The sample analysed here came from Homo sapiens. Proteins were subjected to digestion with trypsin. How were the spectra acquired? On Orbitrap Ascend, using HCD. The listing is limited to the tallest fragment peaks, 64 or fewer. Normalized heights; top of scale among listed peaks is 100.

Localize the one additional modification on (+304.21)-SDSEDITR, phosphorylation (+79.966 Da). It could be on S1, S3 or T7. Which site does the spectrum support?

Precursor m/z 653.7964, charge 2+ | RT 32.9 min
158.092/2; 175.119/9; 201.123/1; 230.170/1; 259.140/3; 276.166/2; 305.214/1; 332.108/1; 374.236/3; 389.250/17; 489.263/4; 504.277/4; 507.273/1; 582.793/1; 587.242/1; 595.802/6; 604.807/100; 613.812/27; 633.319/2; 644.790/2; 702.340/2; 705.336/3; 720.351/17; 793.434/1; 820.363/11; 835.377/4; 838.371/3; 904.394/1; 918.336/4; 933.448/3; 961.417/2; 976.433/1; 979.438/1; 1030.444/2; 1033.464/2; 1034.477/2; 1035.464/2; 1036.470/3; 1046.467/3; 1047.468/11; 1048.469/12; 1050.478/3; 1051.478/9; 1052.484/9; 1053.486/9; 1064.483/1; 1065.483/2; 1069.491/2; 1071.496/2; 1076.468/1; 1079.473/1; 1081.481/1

ion(s): b2 at 587.242, y6 at 720.351 and y7 at 835.377 | fits: S1 | does not fit: S3. The fragment evidence, y3 at 389.250, y6 at 720.351 and y7 at 835.377, agrees with S1 but not with T7. S1 carries the modification: (+304.21)-S(+79.97)DSEDITR.

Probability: 99%
What each peak is: y1 +R at 175.119; y2 +T at 276.166; y3 +I at 389.250; y4 +D at 504.277; y5 +E at 633.319; y6 +S at 720.351; y7 +D at 835.377; b2 +(+304.21)-S(+79.97)D at 587.242; b5 +SED at 918.336; y1-NH3 at 158.092; y2-NH3 at 259.140; y6-H2O at 702.340; b2-H3PO4 at 489.263; b4-H3PO4 at 705.336; b5-H3PO4 at 820.363; b6-H3PO4 at 933.448; precursor-H3PO4 2+ at 604.807; precursor-H2O 2+ at 644.790; int(DSE) at 332.108; whole tag at 305.214